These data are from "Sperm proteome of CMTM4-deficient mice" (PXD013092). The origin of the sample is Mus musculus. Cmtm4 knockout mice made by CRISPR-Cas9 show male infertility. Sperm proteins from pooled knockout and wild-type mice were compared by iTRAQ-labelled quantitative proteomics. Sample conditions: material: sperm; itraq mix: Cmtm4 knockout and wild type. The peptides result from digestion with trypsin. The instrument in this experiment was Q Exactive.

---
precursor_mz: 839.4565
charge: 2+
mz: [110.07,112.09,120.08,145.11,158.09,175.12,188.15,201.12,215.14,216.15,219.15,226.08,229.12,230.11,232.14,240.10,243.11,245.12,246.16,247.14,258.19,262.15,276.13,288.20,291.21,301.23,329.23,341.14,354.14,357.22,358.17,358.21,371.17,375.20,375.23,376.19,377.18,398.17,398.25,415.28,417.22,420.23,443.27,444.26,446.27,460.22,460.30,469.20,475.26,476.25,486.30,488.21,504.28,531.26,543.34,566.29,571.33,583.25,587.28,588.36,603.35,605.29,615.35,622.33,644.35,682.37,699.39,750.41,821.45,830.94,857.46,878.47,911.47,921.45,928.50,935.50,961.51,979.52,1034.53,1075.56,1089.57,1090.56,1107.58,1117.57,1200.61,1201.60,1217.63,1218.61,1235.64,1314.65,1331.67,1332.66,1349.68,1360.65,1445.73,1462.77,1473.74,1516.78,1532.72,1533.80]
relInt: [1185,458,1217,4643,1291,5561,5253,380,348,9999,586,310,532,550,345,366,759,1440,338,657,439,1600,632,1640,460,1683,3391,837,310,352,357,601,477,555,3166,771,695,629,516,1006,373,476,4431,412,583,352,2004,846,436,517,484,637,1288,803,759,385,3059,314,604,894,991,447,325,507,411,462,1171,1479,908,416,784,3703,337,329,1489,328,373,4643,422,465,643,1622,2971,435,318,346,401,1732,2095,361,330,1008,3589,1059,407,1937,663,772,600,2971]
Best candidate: [iTRAQ4plex]-AINQQTGAFVEISR, probability 0.99
Mods: an iTRAQ 4-plex tag on the N-terminus | Calculated monoisotopic mass: 1676.8968 Da | Mass error: +1.0 ppm | Share of listed intensity explained: 77% | Cleavages seen: 13 of 13 | Taxon: Mus musculus
Fragment matches:
* 112.09 = Imm-R-NH3
* 120.08 = Imm-F
* 145.11 = intact tag
* 158.09 = y1-NH3
* 175.12 = y1
* 188.15 = a1
* 201.12 = internal IS
* 216.15 = b1
* 219.15 = internal FV-CO
* 229.12 = internal VE
* 230.11 = internal QT
* 243.11 = internal NQ
* 245.12 = y2-NH3
* 247.14 = internal FV
* 262.15 = y2
* 276.13 = internal GAF
* 301.23 = a2
* 329.23 = b2
* 357.22 = y3-H2O
* 358.17 = internal QQT
* 358.21 = y3-NH3
* 371.17 = internal NQQ
* 375.20 = internal GAFV
* 375.23 = y3
* 376.19 = internal FVE
* 377.18 = internal TGAF
* 415.28 = a3
* 443.27 = b3
* 504.28 = y4
* 543.34 = a4
* 571.33 = b4
* 603.35 = y5
* 682.37 = b5-NH3
* 699.39 = b5
* 750.41 = y6
* 821.45 = y7
* 830.94 = precursor-NH3++
* 857.46 = b7
* 878.47 = y8
* 911.47 = b8-NH3
* 928.50 = b8
* 961.51 = y9-H2O
* 979.52 = y9
* 1075.56 = b9
* 1089.57 = y10-H2O
* 1090.56 = y10-NH3
* 1107.58 = y10
* 1217.63 = y11-H2O
* 1218.61 = y11-NH3
* 1235.64 = y11
* 1331.67 = y12-H2O
* 1332.66 = y12-NH3
* 1349.68 = y12
* 1445.73 = y13-NH3
* 1462.77 = y13